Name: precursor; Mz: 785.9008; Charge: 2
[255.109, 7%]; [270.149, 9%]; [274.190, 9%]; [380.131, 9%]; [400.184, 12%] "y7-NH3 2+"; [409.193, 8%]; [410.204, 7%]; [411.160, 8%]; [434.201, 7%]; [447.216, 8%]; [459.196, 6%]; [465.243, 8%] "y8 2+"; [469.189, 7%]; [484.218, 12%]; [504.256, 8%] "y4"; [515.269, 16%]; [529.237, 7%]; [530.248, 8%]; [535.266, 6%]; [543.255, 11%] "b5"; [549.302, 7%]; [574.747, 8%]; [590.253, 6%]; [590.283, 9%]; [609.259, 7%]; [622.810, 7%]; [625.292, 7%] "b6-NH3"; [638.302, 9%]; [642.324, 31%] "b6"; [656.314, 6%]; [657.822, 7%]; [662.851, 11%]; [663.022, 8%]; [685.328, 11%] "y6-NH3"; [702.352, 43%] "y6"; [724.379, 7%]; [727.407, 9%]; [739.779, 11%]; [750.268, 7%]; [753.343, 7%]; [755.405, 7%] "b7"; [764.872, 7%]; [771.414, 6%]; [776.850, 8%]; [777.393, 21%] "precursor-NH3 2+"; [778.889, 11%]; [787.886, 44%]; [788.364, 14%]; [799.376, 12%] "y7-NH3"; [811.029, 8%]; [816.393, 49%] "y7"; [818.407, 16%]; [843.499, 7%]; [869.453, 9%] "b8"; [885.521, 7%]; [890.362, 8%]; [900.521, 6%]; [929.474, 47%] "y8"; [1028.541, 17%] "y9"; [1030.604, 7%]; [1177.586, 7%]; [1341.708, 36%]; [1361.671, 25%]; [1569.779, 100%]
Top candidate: ID(-18.01)GQFVINPTNSQR - doubtful, 35%; alternatively other - leaning, 65%

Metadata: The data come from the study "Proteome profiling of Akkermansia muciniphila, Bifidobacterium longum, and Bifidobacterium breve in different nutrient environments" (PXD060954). Organism of origin: Akkermansia muciniphila ATCC BAA-835. Sample conditions: strain: ATCC BAA-835; treatment: monoculture; medium: BHI base medium; material: cell pellet; time: 24 h. Digest: trypsin. Tandem mass spectra were obtained on timsTOF Pro.